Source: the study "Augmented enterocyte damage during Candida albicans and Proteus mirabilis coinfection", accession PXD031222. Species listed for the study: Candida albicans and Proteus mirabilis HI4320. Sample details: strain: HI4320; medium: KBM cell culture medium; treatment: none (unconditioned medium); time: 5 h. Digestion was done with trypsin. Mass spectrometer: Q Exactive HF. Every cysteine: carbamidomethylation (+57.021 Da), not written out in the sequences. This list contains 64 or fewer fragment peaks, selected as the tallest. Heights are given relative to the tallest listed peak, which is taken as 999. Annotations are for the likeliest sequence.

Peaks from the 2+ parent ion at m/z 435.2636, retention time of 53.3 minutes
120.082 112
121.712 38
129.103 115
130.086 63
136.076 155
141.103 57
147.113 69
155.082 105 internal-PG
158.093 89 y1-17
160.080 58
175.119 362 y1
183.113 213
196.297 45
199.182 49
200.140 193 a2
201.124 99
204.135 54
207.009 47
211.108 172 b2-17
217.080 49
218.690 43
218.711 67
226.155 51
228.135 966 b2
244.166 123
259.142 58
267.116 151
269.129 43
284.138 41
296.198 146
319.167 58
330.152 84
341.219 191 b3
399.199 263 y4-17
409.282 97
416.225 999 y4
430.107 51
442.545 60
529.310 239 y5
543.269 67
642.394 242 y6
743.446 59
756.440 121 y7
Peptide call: LNLIPGSR
Estimated confidence: very strong
Calculated mass: 868.5131 Da; Error: -0.5 ppm; Bond coverage: 5 of 7; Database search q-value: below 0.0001; Stretches of unproven order: P5-S7